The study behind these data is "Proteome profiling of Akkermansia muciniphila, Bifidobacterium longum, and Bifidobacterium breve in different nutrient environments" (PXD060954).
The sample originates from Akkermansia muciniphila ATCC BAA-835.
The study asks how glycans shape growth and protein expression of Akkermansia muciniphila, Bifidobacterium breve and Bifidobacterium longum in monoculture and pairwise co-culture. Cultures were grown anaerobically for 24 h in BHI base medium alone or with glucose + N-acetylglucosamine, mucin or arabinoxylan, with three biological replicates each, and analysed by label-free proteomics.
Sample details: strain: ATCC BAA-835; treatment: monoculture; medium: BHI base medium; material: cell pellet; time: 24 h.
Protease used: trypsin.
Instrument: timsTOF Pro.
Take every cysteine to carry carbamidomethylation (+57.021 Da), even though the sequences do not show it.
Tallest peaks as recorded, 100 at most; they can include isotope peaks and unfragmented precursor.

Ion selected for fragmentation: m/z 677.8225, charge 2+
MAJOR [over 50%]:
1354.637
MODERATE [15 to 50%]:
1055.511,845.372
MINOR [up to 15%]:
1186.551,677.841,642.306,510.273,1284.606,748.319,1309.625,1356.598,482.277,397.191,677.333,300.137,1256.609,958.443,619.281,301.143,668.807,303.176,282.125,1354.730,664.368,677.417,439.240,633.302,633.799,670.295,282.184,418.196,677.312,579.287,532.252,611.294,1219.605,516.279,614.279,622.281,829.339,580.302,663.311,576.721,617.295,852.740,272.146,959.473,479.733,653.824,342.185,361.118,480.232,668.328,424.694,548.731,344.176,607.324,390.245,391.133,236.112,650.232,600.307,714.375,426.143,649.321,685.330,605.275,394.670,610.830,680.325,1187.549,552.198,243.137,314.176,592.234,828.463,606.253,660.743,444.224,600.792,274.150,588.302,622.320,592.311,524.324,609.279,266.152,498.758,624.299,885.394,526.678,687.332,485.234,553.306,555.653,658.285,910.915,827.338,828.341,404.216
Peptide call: APMPLPESNDGAR, 99%
Modified residues: none
Calculated monoisotopic mass: 1353.6347 Da
Bonds covered: 9 of 12
Protein: Beta-galactosidase (Amuc_1686, B2UM60)
Measured neutral mass: 1353.630 Da
Peptide ends: one end was not made by the enzyme
Order taken from the database: N9-D10, G11-R13
Explained peaks: 303.176 y3+ | 532.252 y5+ | 619.281 y6+ | 748.319 y7+ | 845.372 y8+ | 479.733 y9++ | 1055.511 y10+ | 1186.551 y11+ | 642.306 y12++ | 300.137 b3+ | 397.191 b4+ | 510.273 b5+ | 607.324 b6+ | 828.341 y8-NH3+ | 633.302 y12-H2O++ | 282.125 b3-H2O+ | 272.146 a3+ | 482.277 a5+ | 1354.637 prec+ | 342.185 internal MPL | 439.240 internal PMPL | 480.232 y9++ M+1 | 633.799 y12-H2O++ M+1 | 1187.549 y11+ M+1